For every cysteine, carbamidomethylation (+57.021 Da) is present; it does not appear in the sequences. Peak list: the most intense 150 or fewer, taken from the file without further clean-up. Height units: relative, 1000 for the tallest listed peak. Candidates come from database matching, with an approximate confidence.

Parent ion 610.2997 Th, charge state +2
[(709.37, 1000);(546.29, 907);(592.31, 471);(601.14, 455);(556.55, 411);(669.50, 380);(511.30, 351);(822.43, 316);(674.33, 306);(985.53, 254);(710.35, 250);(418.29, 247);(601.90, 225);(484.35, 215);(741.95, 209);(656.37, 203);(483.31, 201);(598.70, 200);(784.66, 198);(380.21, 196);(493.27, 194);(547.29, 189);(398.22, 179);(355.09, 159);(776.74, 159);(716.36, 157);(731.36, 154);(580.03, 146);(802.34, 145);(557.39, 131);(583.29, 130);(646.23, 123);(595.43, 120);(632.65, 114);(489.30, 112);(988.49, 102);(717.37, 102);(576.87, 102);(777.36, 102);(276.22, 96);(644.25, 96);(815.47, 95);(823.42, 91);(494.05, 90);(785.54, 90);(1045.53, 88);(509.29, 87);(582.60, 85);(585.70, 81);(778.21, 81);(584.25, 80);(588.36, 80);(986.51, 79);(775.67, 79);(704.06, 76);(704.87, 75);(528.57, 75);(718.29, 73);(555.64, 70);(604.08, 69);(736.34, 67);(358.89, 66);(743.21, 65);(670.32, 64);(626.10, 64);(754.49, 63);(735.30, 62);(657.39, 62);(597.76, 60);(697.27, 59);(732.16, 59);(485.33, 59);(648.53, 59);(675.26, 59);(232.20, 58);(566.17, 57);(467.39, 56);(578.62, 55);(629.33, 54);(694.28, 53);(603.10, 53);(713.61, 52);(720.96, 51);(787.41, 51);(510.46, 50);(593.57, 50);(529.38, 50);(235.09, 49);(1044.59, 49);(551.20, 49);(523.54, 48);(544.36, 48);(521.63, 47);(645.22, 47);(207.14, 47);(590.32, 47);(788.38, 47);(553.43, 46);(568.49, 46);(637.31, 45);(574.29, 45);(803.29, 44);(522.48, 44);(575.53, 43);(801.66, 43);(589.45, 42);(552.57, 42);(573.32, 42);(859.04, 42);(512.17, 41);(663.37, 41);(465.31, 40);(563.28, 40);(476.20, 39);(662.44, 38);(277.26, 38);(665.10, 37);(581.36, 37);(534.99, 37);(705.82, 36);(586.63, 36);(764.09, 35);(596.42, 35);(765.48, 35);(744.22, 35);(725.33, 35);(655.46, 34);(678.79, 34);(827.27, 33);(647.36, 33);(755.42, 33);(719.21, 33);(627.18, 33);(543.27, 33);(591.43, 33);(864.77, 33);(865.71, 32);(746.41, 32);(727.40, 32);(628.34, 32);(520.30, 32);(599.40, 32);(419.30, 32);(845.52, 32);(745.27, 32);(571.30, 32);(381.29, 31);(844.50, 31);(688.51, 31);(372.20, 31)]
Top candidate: FSYLYGAWGR (prob. 99%)
Modifications: none | Elemental formula: C60H78N14O14 | Matched intensity: 42% | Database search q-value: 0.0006 | Taxon: Homo sapiens | Specificity: one end was not made by the enzyme | Order not fixed by the main ion series: F1-S2
Fragment assignments: y_2 at 232.20 | y_3 at 418.29 | y_4 at 489.30 | y_5 at 546.29 | y_6 at 709.37 | y_7 at 822.43 | y_8 at 985.53 | b_2 at 235.09 | b_3 at 398.22 | b_4 at 511.30 | b_5 at 674.33 | b_6 at 731.36 | b_7 at 802.34 | b_8 at 988.49 | b_9 at 1045.53 | b_3-18 at 380.21 | b_4-18 at 493.27 | b_5-18 at 656.37 | a_2 at 207.14 | a_4 at 483.31 | parent-18^2 at 601.14 | b_3-18 iso1 at 381.29 | y_3 iso1 at 419.30 | b_4 iso1 at 512.17 | y_5 iso1 at 547.29 | b_5-18 iso1 at 657.39 | b_5 iso1 at 675.26 | y_6 iso1 at 710.35 | b_6 iso1 at 732.16 | b_7 iso1 at 803.29 | y_7 iso1 at 823.42 | y_8 iso1 at 986.51

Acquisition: Sample organism: Homo sapiens. Sample conditions: method: Orbitrap Fusion Lumos, trypsin digest, CID. Cleaved with trypsin. Fragmentation mode: CID. MS2 resolution: low (0.5 m/z tolerance).